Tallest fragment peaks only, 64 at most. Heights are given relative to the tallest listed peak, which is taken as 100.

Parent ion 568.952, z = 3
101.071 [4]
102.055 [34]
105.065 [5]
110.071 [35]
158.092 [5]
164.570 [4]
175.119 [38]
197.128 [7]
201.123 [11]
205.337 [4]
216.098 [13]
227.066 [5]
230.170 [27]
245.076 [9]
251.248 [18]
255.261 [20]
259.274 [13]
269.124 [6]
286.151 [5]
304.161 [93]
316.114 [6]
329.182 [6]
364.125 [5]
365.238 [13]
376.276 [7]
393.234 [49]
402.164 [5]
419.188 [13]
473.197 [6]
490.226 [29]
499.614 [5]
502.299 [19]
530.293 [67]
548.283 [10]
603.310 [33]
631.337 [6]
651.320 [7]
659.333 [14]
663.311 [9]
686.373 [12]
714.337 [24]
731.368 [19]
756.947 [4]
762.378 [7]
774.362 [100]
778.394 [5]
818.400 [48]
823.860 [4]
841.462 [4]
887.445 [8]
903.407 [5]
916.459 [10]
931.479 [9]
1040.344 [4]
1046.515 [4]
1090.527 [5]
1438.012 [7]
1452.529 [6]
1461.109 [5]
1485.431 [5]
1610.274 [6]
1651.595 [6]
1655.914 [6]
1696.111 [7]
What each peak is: 175.119 is y1 +R; 304.161 is y2 +E; 419.188 is y3 +D; 490.226 is y4 +A; 603.310 is y5 +L; 731.368 is y6 +Q; 818.400 is y7 +S; 931.479 is y8 +L; 1046.515 is y9 +D; 393.234 is b1 +(tmt)-Y; 530.293 is b2 +H; 659.333 is b3 +E; 774.362 is b4 +D; 887.445 is b5 +L; 158.092 is y1-NH3; 286.151 is y2-H2O; 402.164 is y3-NH3; 473.197 is y4-NH3; 714.337 is y6-NH3; 365.238 is a1; 502.299 is a2; 631.337 is a3; 201.123 is int. LS; 216.098 is int. SQ; 227.066 is int. ED-H2O; 245.076 is int. ED; 316.114 is int. ADE; 329.182 is int. LSQ; 101.071 is imm. Q; 102.055 is imm. E; 110.071 is imm. H; 230.170 is cleaved tag
ID: (tmt)-YHEDLSQLADER (confident)
Molecular formula: C70[13C]4H114N19[15N]O26 | Monoisotopic mass: 1703.8318 Da | Share of listed intensity explained: 77% | Bond coverage: 11 of 11 | From protein: Uncharacterized protein (MGAL_10B080878, A0A8B6C591) | Protein positions: 542-553 | Species: Mytilus galloprovincialis | Neutral mass: 1703.834 Da

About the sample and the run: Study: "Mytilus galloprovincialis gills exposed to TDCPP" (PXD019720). Sample species: Mytilus galloprovincialis. Sample details: run type: fraction series; material: gills; mixed conditions: control, solvent control (acetone) and TDCPP 10 µg/L at 7 and 28 days; extract: high pH reversed-phase peptide fraction; fraction: fraction 1. The enzyme used for digestion was trypsin. Spectra were acquired on LTQ Orbitrap Elite.